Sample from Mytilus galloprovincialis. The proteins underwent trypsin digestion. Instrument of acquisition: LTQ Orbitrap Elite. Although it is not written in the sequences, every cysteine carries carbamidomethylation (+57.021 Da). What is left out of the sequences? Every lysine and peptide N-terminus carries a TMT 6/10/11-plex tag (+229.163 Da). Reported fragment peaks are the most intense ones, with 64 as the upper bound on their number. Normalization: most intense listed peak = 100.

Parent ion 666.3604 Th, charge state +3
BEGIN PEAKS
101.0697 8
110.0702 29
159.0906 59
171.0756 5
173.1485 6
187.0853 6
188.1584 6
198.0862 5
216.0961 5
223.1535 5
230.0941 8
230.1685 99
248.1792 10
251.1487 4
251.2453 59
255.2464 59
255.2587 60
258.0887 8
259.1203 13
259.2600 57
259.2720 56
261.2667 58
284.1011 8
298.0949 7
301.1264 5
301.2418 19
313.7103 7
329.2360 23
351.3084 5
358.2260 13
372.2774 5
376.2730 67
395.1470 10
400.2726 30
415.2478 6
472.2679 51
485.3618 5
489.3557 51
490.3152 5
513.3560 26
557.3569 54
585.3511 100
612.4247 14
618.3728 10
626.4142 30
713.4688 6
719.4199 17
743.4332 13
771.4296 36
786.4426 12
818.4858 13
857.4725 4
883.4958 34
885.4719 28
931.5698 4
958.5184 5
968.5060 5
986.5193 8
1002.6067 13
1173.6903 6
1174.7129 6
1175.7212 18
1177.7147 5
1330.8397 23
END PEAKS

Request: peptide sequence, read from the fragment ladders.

A precursor at m/z 666.3604 with charge 3+ means a neutral mass of 1996.059 Da.

For the y series, read from the C-terminus and start from water plus a proton (19.018):
y1 376.2730: +357.2552 = K(+229.16)
y2 489.3557: +113.0827 = L/I
y3 626.4142: +137.0585 = H
y4 786.4426: +160.0284 = C(+57.02)
y5 883.4958: +97.0532 = P
Intact peptide (MH+) less the final y ion: 1113.57 = a gap (residues unknown)

b ions in order from the N-terminus, measured from a proton (1.007):
b1 358.2260: +357.2187 = Q with the terminal +229.16
b2 415.2478: +57.0218 = G
b3 472.2679: +57.0201 = G
b4 585.3511: +113.0832 = L/I
b5 771.4296: +186.0785 = W
b6 885.4719: +114.0423 = N
b7 986.5193: +101.0474 = T

b 986.5193 plus y 883.4958 differs from the neutral mass plus two protons by 128.06 = Q

The peptide QGGIWNTQPCHIK is the match, with a theoretical mass of 1996.072 Da. Telling L from I takes more than these masses.

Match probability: 99%
Fragment ions:
m/z 101.0697: immonium Q
m/z 110.0702: immonium H
m/z 159.0906: immonium W
m/z 230.1685: tag ion
m/z 313.7103: y3 2+
m/z 358.2260: b1
m/z 376.2730: y1
m/z 395.1470: internal PCH
m/z 415.2478: b2
m/z 472.2679: b3
m/z 489.3557: y2
m/z 557.3569: a4
m/z 585.3511: b4
m/z 626.4142: y3
m/z 743.4332: a5
m/z 771.4296: b5
m/z 786.4426: y4
m/z 857.4725: a6
m/z 883.4958: y5
m/z 885.4719: b6
m/z 958.5184: a7
m/z 968.5060: b7-H2O
m/z 986.5193: b7
Probably mixed in: VAIVTGANK (2+, m/z 665.92): b2 400.2726, y2 490.3152, b3 513.3560, b4 612.4247, y4 618.3728, b5 713.4688, y5 719.4199, y6 818.4858, y7 931.5698, y8 1002.6067